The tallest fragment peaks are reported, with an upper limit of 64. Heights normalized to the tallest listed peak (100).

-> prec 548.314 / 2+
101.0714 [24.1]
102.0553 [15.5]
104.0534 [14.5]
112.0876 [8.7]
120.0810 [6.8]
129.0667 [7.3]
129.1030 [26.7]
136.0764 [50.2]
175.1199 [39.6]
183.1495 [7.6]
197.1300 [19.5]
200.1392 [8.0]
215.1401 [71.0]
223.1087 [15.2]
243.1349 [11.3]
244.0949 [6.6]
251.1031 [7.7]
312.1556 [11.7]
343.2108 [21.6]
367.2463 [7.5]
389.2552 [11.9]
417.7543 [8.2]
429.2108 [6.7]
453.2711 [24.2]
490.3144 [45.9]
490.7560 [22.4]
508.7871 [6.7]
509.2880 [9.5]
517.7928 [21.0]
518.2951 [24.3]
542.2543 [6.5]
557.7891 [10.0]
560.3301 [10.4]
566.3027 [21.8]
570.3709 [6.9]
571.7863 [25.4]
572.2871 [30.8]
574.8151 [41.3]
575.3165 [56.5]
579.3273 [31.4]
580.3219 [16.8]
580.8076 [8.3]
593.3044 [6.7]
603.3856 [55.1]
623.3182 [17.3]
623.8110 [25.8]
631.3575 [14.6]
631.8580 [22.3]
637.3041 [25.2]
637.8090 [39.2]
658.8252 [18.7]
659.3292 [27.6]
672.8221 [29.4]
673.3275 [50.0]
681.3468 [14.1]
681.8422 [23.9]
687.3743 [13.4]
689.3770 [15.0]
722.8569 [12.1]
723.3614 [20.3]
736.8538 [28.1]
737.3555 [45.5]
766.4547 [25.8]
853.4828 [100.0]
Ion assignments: y1 +R at 175.12, y3 +LT at 389.26, y5 +LT at 603.39, y6 +Y at 766.45, y7 +S at 853.48, b2 +EI at 243.13, b3-H2O at 312.16, a1 at 102.06, a2 at 215.14, immonium R-NH3 at 112.09, immonium Y at 136.08
ID: EISYLTLTR - probable
PTMs: none | Elemental formula: C49H82N12O16 | Explained intensity: 27% | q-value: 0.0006 | Organism: Acididesulfobacillus acetoxydans

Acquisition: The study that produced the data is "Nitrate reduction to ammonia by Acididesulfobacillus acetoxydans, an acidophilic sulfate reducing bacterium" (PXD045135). Taxonomy: Acididesulfobacillus acetoxydans. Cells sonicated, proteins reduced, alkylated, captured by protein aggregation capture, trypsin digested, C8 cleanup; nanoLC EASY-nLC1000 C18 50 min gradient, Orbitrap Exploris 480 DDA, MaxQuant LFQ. Enzyme: trypsin. Instrument and fragmentation method: Orbitrap Exploris 480, HCD.